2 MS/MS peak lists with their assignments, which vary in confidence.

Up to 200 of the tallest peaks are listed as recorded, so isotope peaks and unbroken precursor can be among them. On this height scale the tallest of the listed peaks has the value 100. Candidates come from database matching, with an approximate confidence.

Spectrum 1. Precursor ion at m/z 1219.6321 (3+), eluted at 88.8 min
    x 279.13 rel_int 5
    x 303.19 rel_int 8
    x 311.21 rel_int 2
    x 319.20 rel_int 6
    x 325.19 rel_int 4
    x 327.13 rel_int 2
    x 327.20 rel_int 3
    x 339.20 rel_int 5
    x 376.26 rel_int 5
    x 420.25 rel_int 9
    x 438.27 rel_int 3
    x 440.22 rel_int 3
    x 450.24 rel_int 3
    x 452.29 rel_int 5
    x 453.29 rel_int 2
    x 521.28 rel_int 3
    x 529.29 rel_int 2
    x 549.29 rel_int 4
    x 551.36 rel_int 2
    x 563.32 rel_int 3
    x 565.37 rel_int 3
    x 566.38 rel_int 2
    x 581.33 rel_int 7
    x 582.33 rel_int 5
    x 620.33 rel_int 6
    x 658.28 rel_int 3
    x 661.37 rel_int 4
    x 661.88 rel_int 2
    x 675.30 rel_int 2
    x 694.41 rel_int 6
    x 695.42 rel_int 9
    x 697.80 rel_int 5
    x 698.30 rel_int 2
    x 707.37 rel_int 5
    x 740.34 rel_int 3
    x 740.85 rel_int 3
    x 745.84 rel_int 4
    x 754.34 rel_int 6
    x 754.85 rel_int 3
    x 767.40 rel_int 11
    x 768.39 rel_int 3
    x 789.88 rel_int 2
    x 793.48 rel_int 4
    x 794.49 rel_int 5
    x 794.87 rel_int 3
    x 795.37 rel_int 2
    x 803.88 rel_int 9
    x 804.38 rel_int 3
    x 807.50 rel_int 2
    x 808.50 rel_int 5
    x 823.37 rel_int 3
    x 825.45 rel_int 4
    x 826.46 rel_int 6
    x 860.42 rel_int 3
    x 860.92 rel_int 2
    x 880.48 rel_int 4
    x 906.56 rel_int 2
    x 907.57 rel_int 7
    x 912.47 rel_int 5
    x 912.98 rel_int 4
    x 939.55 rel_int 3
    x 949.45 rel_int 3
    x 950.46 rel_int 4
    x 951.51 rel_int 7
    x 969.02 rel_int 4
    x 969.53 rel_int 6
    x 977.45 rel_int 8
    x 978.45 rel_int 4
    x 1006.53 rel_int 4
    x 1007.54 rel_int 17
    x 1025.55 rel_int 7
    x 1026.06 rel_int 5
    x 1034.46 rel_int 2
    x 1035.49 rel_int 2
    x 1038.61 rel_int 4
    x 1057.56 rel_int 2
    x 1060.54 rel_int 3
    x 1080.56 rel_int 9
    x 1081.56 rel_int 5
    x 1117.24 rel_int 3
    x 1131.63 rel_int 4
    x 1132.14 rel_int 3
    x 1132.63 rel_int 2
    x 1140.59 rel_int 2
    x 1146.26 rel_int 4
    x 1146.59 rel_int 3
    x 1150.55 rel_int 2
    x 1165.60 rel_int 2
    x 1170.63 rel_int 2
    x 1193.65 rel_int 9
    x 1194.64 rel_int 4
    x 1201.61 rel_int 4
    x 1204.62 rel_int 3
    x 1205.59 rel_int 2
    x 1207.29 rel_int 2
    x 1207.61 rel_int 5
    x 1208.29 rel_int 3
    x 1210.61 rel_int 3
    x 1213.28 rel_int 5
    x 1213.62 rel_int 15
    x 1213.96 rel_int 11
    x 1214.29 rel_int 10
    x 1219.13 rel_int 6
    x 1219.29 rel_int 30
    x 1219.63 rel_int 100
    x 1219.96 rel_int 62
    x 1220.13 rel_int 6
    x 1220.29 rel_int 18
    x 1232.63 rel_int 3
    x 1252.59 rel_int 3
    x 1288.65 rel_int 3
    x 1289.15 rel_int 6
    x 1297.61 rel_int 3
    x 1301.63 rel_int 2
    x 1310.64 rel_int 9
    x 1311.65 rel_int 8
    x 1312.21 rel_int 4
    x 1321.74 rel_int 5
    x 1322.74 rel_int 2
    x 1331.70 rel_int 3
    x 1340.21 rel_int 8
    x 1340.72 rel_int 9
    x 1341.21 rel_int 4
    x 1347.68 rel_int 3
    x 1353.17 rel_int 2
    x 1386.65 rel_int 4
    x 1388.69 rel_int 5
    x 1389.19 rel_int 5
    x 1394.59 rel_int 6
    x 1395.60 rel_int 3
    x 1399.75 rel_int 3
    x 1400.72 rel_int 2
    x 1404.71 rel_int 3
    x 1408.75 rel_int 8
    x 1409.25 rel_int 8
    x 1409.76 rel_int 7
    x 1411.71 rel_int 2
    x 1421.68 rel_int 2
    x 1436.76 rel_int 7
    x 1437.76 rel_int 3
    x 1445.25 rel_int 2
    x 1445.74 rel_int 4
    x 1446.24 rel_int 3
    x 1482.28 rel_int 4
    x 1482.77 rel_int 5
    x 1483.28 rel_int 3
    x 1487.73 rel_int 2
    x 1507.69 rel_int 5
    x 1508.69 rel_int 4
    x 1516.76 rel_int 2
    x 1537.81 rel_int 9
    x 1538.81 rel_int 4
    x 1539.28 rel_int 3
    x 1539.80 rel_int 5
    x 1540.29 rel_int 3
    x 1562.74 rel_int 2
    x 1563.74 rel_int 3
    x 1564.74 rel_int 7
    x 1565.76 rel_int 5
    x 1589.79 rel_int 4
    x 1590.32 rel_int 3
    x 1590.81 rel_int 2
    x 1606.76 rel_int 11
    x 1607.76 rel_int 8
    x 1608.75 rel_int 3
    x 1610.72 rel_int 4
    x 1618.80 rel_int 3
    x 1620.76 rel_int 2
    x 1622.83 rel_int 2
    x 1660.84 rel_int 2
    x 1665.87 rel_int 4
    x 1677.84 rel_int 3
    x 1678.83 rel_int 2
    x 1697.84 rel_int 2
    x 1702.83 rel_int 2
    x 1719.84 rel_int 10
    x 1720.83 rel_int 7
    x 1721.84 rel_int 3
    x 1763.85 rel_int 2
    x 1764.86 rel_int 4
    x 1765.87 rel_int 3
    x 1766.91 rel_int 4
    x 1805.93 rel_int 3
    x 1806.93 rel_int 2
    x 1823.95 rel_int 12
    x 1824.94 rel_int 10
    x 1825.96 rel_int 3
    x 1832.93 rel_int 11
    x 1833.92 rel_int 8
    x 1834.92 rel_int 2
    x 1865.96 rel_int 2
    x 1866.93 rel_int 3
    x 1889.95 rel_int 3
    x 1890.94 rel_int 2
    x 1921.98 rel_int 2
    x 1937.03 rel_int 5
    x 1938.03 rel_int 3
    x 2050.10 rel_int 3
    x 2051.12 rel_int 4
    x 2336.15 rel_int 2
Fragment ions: -
What it could be: unassigned

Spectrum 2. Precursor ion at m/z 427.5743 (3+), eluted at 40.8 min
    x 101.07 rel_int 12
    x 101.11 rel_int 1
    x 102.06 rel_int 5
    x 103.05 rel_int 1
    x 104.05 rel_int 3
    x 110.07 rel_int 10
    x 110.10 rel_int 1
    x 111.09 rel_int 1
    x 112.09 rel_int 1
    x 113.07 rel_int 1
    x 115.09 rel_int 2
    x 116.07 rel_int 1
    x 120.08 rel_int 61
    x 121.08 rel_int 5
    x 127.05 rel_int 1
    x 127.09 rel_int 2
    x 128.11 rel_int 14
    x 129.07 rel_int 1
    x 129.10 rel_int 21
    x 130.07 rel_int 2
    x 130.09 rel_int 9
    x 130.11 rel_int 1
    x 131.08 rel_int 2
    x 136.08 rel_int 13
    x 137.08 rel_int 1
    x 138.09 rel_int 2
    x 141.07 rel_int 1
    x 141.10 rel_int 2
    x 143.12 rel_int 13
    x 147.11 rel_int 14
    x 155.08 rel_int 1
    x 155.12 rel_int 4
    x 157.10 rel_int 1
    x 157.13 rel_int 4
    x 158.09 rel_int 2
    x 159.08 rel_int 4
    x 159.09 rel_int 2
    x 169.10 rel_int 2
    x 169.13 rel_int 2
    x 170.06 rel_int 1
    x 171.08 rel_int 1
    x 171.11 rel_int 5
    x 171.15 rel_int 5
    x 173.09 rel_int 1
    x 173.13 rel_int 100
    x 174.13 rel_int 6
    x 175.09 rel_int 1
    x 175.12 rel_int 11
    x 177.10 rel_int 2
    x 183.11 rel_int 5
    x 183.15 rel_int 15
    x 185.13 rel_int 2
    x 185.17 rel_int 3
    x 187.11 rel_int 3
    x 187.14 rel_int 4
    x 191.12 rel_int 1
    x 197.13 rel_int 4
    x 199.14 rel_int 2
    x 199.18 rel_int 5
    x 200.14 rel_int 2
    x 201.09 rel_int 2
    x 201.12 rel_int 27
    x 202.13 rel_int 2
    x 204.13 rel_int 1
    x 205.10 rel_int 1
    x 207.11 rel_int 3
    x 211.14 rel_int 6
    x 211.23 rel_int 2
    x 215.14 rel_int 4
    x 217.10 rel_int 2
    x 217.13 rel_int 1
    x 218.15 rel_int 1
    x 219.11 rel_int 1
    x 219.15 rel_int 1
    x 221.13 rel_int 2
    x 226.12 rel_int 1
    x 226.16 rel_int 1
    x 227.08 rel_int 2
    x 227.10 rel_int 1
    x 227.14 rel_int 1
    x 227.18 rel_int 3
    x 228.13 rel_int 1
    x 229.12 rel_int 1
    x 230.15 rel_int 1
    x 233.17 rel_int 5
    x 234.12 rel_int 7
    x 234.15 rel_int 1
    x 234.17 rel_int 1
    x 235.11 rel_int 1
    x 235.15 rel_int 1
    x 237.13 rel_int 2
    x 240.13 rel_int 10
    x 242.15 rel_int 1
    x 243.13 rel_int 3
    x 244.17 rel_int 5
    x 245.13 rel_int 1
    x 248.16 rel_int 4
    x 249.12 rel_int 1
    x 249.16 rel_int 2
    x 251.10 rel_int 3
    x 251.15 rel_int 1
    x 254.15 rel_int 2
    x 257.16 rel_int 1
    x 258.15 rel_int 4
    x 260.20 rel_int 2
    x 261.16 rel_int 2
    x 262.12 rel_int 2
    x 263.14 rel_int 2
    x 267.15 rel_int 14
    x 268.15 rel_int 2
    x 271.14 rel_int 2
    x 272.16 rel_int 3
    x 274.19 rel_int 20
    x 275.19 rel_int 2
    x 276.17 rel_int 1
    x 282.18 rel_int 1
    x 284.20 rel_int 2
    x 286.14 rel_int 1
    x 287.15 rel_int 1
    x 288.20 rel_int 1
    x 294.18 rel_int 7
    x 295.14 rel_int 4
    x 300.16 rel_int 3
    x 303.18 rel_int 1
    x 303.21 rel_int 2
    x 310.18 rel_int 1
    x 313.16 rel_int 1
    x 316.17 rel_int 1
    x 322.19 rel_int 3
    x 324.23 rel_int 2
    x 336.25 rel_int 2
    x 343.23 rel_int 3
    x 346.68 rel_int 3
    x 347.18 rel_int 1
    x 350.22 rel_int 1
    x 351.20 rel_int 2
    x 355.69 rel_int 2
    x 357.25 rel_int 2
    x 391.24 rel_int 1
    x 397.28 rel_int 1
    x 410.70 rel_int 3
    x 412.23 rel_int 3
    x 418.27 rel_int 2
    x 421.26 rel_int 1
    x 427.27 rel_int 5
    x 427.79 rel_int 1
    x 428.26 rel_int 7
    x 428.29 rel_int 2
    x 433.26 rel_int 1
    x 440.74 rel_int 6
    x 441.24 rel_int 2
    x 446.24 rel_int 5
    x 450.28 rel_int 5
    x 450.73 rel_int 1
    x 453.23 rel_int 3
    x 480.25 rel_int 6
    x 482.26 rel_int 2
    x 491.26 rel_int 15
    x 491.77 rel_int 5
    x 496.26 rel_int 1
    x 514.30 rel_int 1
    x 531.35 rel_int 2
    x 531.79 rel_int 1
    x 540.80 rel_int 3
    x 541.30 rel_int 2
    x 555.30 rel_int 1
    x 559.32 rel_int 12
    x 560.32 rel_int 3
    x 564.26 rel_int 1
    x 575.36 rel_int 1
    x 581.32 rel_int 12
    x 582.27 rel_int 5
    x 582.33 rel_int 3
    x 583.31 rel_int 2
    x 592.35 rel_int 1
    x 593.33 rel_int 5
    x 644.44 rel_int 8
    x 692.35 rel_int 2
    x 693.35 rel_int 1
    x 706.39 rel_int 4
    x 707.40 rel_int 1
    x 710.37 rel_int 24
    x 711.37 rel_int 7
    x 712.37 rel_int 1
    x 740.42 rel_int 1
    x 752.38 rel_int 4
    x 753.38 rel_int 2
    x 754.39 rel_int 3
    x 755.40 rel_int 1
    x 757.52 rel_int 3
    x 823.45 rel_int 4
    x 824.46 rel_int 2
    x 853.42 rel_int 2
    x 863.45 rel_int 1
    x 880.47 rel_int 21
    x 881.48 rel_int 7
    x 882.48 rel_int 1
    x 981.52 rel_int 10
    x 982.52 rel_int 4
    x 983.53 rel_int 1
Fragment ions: -
What it could be: unassigned

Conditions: Digestion enzyme: trypsin. Which instrument and fragmentation? Q Exactive HF and HCD.